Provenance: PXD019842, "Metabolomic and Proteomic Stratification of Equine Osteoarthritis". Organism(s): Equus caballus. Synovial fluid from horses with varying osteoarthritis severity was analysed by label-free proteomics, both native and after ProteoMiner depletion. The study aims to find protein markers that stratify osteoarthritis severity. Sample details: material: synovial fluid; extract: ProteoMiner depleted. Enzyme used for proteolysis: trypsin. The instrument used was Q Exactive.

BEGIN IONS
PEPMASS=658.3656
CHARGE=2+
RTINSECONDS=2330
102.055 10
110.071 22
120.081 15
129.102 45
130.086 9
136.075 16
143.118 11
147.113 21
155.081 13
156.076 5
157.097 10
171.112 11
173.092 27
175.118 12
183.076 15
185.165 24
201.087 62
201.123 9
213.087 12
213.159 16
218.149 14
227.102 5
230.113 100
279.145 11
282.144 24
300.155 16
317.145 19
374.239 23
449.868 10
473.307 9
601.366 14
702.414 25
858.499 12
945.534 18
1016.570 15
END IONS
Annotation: y1 +K 147.113; y2 +A 218.149; y4 +GV 374.239; y5 +V 473.307; y7 +GA 601.366; y8 +T 702.414; y10 +GV 858.499; y11 +S 945.534; y12 +A 1016.570; b2 +EA 201.087; b3 +V 300.155; y1-H2O 129.102; y1-NH3 130.086; y2-NH3 201.123; b2-H2O 183.076; b3-H2O 282.144; a1 102.055; a2 173.092; int AV-CO 143.118; int GV 157.097; int AV 171.112; int TGA 230.113
Best hit: EAVASGVTGAVGVAK, secure, 99%
Elemental formula: C56H98N16O20
Share of listed intensity explained: 74%
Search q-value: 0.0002
Source protein: Perilipin-4 (PLIN4, A0A3Q2LFC7)
Position in protein: 136-150
Species: Equus caballus
Measured neutral mass: 1314.717 Da
Residues the ladder does not order: E1-A2, G6-V7, G9-A10, G12-V13